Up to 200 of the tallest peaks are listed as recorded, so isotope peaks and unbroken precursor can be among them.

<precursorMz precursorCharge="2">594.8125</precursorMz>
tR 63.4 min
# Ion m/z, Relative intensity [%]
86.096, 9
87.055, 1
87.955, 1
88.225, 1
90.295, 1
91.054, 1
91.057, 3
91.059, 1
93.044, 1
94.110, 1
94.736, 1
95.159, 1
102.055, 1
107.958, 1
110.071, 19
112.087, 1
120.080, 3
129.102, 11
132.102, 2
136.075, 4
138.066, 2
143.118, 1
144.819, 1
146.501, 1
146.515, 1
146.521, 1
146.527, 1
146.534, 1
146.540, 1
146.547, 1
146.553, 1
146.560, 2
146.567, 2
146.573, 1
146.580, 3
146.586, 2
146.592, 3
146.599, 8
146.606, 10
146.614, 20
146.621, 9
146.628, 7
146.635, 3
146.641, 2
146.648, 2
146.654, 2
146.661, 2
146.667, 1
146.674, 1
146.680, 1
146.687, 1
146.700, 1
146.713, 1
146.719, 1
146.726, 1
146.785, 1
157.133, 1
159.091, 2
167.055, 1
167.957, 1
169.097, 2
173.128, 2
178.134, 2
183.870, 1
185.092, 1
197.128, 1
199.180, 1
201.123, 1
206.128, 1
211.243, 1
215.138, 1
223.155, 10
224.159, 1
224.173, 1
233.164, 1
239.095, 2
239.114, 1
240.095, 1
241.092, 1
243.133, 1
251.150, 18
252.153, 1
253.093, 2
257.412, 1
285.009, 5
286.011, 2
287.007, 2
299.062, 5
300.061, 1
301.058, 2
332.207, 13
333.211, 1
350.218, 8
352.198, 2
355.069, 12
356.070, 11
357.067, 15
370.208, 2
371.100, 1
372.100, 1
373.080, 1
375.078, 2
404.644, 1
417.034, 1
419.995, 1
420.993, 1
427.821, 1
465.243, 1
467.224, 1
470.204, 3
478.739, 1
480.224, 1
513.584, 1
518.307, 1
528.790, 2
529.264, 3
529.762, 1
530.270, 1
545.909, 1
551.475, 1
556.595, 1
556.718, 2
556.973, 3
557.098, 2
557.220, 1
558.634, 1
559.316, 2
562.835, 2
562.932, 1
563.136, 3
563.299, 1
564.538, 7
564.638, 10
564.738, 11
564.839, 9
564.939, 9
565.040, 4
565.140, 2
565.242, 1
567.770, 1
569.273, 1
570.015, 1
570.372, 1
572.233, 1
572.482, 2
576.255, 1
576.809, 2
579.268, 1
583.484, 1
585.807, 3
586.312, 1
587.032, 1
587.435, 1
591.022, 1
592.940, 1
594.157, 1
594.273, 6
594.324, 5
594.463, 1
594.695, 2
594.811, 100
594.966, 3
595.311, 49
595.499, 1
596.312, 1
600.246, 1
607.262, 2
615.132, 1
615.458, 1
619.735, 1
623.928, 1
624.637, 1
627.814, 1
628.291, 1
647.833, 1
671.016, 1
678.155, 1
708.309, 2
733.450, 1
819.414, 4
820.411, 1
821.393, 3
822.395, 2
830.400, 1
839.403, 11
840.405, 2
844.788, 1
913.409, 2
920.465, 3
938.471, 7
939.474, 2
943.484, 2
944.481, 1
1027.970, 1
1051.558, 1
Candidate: HLVPAWDHTL
Conf.: high
Modified residues: none; Elemental formula: C56H81N15O14; Theoretical neutral mass: 1187.6087 Da; Bonds covered: 7 of 9; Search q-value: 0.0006; Protein: E3 ubiquitin-protein ligase HECTD3 (HECTD3, Q5T447); Organism: Homo sapiens; Precursor neutral mass: 1187.610 Da; Order not shown by the fragments: P4-A5, W6-D7
Peak assignments: y1 132.10 | y3 370.21 | y7 839.40 | y8 938.47 | y9 1051.56 | b2 251.15 | b3 350.22 | b5 518.31 | b7 819.41 | b8 2+ 478.74 | b9 2+ 529.26 | y2-H2O 215.14 | y3-H2O 352.20 | y4-H2O 467.22 | y7-H2O 821.39 | y8-H2O 920.47 | b3-H2O 332.21 | a2 223.16 | precursor-H2O 2+ 585.81 | precursor 2+ 594.81 | internal PAWD 470.20 | internal PAWDH 607.26 | internal PAWDHT 708.31 | Imm-L/I 86.10 | Imm-H 110.07 | Imm-W 159.09 | a2 isotope 224.16 | b2 isotope 252.15 | b3-H2O isotope 333.21 | b9 2+ isotope 529.76 | precursor-H2O 2+ isotope 586.31 | precursor 2+ isotope 595.31 | b7 isotope 820.41 | y7-H2O isotope 822.40 | y7 isotope 840.41 | y8 isotope 939.47

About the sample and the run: organism=Homo sapiens. Sample conditions: run type: fraction series; strain: SK-N-MC expressing HLA-A*02:01; material: cells; health: Ewing sarcoma; treatment: interferon gamma; dose: 100 IU/mL; time: 24 h; extract: HLA class I peptides (bb7.2 immunoprecipitation); fraction: 3. No protease step here; the peptides were measured undigested. Tandem mass spectra were obtained on Orbitrap Fusion by means of HCD fragmentation.